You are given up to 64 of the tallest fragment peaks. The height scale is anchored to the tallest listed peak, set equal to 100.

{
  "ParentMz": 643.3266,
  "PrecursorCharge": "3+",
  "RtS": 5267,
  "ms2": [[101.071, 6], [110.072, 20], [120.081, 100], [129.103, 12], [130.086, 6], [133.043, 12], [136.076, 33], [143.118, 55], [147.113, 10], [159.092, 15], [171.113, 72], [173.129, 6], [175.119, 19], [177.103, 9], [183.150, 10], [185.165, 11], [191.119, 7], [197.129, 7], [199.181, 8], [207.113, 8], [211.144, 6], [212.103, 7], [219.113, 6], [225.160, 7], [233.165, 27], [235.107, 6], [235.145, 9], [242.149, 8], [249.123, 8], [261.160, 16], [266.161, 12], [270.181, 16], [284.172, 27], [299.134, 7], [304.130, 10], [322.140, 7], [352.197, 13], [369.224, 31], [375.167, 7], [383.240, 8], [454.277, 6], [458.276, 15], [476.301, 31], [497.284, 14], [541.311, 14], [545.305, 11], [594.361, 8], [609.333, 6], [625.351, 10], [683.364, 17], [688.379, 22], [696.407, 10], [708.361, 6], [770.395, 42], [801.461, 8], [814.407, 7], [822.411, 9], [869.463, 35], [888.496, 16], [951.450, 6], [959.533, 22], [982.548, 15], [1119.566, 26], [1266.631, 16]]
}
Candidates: {"VAVASSFFC(+57.02)ASLFSAVHK": "99%"}
Modifications: carbamidomethylation on C9; Formula: C89H134N22O24S; Calculated mass: 1926.9662 Da; Share of listed intensity explained: 54%; Protein match: Erlin-2 (ERLIN2, O94905); Residues: 8-25; Species: Homo sapiens; Order not fixed by the main ion series: V1-A2, A4-F7
Assignments: 120.081 -> immonium F, 171.113 -> b(2), 143.118 -> a(2), 284.172 -> y(2), 233.165 -> internal LF-CO, 1119.566 -> y(10), 959.533 -> y(9), 688.379 -> y(6), 110.072 -> immonium H, 261.160 -> internal LF, 1266.631 -> y(11), 270.181 -> b(3), 888.496 -> y(8), 541.311 -> y(5), 266.161 -> y(2)-H2O, 129.103 -> y(1)-H2O, 133.043 -> immonium C(cam), 147.113 -> y(1), 304.130 -> internal SSF-H2O, 242.149 -> internal AVA, 801.461 -> y(7), 207.113 -> internal SF-CO, 383.240 -> y(3), 322.140 -> internal SSF, 130.086 -> y(1)-NH3, 235.107 -> internal SF, 454.277 -> y(4)
Probable co-eluting peptide: LPNGLVIASLENYSPVSR [z=3] - 175.119 -> y(1), 211.144 -> b(2), 458.276 -> y(4), 545.305 -> y(5), 594.361 -> b(6), 822.411 -> y(7), 951.450 -> y(8)

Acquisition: Sample from Homo sapiens. Sample details: material: liver tissue; method: LC-MS/MS, Q Exactive HF. How were the ions fragmented? By HCD.